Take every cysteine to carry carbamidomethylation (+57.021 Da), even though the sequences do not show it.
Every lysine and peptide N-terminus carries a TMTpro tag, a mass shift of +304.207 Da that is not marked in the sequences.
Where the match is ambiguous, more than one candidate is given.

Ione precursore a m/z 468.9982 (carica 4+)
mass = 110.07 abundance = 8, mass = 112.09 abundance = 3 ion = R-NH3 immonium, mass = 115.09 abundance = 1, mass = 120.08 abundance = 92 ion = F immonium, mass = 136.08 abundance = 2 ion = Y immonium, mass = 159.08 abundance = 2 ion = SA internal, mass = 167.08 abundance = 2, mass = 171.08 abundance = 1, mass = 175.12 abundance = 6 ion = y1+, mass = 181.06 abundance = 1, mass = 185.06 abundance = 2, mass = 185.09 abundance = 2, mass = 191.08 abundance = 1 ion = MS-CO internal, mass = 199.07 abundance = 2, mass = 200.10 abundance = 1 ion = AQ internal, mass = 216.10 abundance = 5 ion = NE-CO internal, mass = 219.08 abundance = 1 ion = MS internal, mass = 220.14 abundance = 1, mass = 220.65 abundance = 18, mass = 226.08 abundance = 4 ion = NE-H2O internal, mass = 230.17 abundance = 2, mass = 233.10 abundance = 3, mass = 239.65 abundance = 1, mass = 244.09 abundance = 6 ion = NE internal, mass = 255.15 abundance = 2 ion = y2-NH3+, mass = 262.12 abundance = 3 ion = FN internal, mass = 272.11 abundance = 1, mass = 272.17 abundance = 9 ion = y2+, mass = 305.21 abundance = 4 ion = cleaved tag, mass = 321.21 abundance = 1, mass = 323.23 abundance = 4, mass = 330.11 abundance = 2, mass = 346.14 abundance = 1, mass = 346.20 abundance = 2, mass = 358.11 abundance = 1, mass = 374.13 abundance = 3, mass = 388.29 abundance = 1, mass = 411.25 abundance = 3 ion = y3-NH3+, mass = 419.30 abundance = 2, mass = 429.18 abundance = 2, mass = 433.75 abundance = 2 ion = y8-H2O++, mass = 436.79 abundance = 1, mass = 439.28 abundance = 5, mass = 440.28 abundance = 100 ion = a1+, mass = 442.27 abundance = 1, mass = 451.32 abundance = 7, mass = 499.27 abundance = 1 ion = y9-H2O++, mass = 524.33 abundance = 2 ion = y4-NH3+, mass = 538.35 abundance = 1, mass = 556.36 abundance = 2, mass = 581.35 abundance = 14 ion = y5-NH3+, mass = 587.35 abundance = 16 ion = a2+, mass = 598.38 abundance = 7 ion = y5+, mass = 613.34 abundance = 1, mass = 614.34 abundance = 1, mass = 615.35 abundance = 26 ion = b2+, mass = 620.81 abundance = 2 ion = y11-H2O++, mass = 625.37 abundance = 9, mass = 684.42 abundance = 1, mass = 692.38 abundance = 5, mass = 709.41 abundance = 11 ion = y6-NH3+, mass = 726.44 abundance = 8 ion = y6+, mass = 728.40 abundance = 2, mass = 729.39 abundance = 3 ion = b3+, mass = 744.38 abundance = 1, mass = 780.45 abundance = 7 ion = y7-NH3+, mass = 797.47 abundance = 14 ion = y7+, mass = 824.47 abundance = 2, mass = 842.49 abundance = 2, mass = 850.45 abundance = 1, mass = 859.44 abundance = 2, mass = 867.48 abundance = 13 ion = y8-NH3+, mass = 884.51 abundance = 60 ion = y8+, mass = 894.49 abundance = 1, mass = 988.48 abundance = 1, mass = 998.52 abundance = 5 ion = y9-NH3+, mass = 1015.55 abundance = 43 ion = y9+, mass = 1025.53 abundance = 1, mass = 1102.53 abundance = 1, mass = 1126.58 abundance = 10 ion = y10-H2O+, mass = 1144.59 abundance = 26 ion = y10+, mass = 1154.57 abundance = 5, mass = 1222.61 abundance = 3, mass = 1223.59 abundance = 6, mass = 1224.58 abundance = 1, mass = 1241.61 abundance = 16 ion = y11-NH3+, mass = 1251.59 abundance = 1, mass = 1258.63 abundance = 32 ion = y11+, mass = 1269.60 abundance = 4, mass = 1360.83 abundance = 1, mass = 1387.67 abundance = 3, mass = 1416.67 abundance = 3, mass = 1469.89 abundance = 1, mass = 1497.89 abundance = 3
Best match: YFNEMSAQGLRPR (firm)
Modified residues: only the fixed ones | Formula: C76[13C]7H130N22[15N]2O23S | Precursor mass error: +0.0 ppm

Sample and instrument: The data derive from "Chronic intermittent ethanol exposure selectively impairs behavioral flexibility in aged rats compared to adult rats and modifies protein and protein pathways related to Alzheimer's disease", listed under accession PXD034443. Species of origin: Rattus norvegicus. The sample: material: hippocampus; time: young adult (8 weeks old at start); tmt mix: ethanol gavage and water gavage rats; fraction: 12. Protease for the digest: trypsin. Data were collected on Q Exactive HF.